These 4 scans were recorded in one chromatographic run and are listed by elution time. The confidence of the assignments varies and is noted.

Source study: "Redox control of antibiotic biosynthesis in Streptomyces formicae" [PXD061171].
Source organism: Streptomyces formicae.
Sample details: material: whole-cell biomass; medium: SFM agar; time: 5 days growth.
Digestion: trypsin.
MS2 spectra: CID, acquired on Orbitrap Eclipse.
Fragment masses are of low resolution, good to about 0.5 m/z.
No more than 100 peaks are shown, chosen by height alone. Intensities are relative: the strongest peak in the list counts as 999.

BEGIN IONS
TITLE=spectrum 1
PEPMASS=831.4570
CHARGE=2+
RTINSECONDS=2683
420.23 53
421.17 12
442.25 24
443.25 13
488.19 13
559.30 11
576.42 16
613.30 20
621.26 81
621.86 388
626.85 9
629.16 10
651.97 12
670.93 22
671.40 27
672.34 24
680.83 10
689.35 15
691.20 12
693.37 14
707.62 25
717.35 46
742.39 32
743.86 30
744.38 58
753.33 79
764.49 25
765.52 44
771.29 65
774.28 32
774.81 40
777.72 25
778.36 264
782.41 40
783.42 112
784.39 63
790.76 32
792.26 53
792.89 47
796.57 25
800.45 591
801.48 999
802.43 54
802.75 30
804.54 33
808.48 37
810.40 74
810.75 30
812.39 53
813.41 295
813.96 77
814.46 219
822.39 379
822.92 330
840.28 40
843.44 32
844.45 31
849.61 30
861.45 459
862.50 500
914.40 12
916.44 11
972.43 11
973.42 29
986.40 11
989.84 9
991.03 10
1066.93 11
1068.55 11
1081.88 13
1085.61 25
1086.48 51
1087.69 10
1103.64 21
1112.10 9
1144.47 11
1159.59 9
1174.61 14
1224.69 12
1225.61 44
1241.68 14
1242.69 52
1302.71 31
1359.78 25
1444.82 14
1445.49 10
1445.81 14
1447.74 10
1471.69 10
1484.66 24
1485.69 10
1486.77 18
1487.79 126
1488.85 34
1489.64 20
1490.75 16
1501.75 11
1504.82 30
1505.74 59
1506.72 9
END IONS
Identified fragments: y(7)+ at 801.48, y(11)+ at 1242.69, y(11)++ at 621.86, b(1)+ at 420.23, b(5)+ at 861.45, b(7)+ at 1103.64, b(9)+ at 1302.71, b(10)+ at 1359.78, b(11)+ at 1487.79, y(7)-H2O+ at 783.42, y(11)-NH3+ at 1225.61, b(3)-H2O+ at 671.40, b(5)-H2O+ at 843.44, b(7)-H2O+ at 1085.61, parent-H2O++ at 822.39, b(1)+ iso1 at 421.17, y(7)+ iso1 at 802.43, b(11)+ iso1 at 1488.85
Possible peptides: {"[+304.2071]-DRLGDQ[+0.9840]LAQGQR": "80%", "[+304.2071]-DRLGDQLAQ[+0.9840]GQR": "5%"}
Protein: SD-repeat containing protein B domain-containing protein (KY5_0206c, A0A291Q152) | Species: Streptomyces formicae

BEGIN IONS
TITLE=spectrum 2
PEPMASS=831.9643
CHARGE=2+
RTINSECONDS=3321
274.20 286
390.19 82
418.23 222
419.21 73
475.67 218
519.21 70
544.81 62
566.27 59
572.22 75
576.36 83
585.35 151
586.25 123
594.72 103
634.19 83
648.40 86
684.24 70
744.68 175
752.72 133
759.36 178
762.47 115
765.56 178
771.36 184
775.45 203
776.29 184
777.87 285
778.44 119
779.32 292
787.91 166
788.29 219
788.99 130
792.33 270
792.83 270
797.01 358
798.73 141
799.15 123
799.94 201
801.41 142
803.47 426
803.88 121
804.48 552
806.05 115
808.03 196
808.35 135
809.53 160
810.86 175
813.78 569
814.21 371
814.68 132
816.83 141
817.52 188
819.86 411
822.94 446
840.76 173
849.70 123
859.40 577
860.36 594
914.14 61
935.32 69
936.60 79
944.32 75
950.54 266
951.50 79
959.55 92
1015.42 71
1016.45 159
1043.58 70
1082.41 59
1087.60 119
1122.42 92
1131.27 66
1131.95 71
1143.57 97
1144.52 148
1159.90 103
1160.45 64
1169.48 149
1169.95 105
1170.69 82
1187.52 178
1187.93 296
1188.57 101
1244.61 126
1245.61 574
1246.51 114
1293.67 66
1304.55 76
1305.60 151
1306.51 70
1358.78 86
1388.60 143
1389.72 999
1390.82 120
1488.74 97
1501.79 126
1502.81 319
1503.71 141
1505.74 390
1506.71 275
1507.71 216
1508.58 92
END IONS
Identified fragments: y(2)+ at 274.20, y(8)+ at 762.47, y(9)+ at 859.40, y(11)+ at 1015.42, y(13)+ at 1143.57, y(13)++ at 572.22, y(14)+ at 1244.61, b(1)+ at 418.23, b(2)+ at 519.21, b(3)+ at 576.36, b(6)+ at 803.47, b(13)+ at 1388.60, a(1)+ at 390.19, a(6)+ at 775.45, b(1)+ iso1 at 419.21
Possible peptides: {"[+304.2071]-LTGAGVPAASGSDVR as its M+1 isotope": "25%"}

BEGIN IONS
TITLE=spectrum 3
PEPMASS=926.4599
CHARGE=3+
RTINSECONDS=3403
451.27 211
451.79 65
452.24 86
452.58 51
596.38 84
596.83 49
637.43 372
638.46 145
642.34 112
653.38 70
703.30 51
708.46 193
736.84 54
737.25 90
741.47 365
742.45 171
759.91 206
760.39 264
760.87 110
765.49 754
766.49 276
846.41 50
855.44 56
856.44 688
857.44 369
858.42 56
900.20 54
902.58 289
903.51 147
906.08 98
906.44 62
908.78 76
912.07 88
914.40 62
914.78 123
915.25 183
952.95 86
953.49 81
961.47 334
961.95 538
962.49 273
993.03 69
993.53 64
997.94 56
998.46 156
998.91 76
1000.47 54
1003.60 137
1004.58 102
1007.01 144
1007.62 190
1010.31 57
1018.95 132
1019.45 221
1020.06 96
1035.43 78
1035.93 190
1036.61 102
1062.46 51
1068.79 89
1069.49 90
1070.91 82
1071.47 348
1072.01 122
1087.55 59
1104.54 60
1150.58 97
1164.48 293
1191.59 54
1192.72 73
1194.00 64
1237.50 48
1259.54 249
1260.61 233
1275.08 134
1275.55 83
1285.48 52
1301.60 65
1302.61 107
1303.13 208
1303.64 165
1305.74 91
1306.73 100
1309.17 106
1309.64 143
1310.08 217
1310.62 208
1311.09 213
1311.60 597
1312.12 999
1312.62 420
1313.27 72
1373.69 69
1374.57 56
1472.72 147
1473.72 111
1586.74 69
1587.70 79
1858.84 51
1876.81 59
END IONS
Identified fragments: y(2)+ at 637.43, y(3)+ at 708.46, y(4)+ at 765.49, y(5)+ at 902.58, y(5)++ at 451.79, y(6)+ at 1003.60, y(7)+ at 1104.54, y(8)+ at 1191.59, y(8)++ at 596.38, y(9)+ at 1305.74, y(9)++ at 653.38, y(11)++ at 760.39, y(13)++ at 846.41, y(16)++ at 961.95, y(17)++ at 1019.45, y(18)++ at 1068.79, b(3)+ at 642.34, b(4)+ at 741.47, b(5)+ at 856.44, b(7)+ at 1000.47, b(8)+ at 1087.55, b(10)+ at 1259.54, b(11)+ at 1373.69, b(12)+ at 1472.72, b(12)++ at 737.25, b(13)+ at 1586.74, b(17)++ at 1007.01, b(18)++ at 1035.93, b(19)++ at 1071.47, b(20)++ at 1164.48, b(8)-H2O+ at 1069.49, b(16)-NH3+ at 1858.84, b(17)-H2O++ at 997.94, y(1)+ or a(2)+ at 451.27, y(2)+ iso1 at 638.46, b(4)+ iso1 at 742.45, y(4)+ iso1 at 766.49, b(5)+ iso1 at 857.44, y(5)+ iso1 at 903.51, y(6)+ iso1 at 1004.58, b(10)+ iso1 at 1260.61, b(11)+ iso1 at 1374.57, b(12)+ iso1 at 1473.72, b(13)+ iso1 at 1587.70
Possible peptides: {"[+304.2071]-SSYVN[+0.9840]GSSGDNVNSTTHGAWK[+304.2071]": "98%"}
Theoretical neutral mass: 2776.3549 Da | Mass error: +1.1 ppm | Bond coverage: 16 of 20 | Protein: Ig-like domain repeat protein (KY5_3740, A0A291QB17) | Species: Streptomyces formicae

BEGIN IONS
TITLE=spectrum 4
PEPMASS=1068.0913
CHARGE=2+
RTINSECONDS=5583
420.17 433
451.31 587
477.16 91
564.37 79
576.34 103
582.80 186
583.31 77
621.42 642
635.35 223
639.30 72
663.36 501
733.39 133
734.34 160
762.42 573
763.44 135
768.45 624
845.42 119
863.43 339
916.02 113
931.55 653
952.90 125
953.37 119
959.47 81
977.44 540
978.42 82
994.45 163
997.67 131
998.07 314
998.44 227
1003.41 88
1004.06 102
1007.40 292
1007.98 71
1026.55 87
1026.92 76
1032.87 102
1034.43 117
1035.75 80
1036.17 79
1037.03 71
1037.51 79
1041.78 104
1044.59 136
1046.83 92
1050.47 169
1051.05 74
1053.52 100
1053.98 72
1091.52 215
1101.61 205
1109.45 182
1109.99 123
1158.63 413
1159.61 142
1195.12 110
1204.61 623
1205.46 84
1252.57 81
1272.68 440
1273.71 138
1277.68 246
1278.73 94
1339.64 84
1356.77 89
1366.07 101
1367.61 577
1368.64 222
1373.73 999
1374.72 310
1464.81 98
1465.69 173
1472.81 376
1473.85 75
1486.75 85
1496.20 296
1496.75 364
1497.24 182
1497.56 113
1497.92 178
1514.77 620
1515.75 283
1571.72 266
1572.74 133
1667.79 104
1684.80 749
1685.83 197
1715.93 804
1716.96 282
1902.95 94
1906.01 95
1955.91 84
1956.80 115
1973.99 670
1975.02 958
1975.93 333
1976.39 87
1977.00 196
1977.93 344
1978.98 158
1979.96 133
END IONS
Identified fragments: y(1)+ at 451.31, y(2)+ at 564.37, y(3)+ at 621.42, y(4)+ at 768.45, y(5)+ at 931.55, y(6)+ at 1044.59, y(7)+ at 1101.61, y(8)+ at 1158.63, y(9)+ at 1272.68, y(10)+ at 1373.73, y(11)+ at 1472.81, y(13)+ at 1715.93, b(1)+ at 420.17, b(2)+ at 477.16, b(3)+ at 663.36, b(4)+ at 762.42, b(5)+ at 863.43, b(6)+ at 977.44, b(7)+ at 1034.43, b(8)+ at 1091.52, b(9)+ at 1204.61, b(10)+ at 1367.61, b(11)+ at 1514.77, b(12)+ at 1571.72, b(13)+ at 1684.80, y(6)-H2O+ at 1026.55, y(10)-NH3+ at 1356.77, b(5)-H2O+ at 845.42, b(6)-H2O+ at 959.47, b(11)-H2O+ at 1496.75, b(13)-NH3+ at 1667.79, a(3)+ at 635.35, a(4)+ at 734.34, a(10)+ at 1339.64, a(11)+ at 1486.75, b(4)+ iso1 at 763.44, b(6)+ iso1 at 978.42, y(8)+ iso1 at 1159.61, b(9)+ iso1 at 1205.46, y(9)+ iso1 at 1273.71, b(10)+ iso1 at 1368.64, y(10)+ iso1 at 1374.72, y(11)+ iso1 at 1473.85, b(11)+ iso1 at 1515.75, b(12)+ iso1 at 1572.74, b(13)+ iso1 at 1685.83, y(13)+ iso1 at 1716.96
Possible peptides: {"[+304.2071]-N[+0.9840]GWVTNGGLYFGIK[+304.2071]": "99%"}
Theoretical neutral mass: 2134.1708 Da | Mass error: -1.3 ppm | Bond coverage: 13 of 13 | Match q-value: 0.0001 | Protein: Lipoprotein (KY5_2283, A0A291Q6E4) | Species: Streptomyces formicae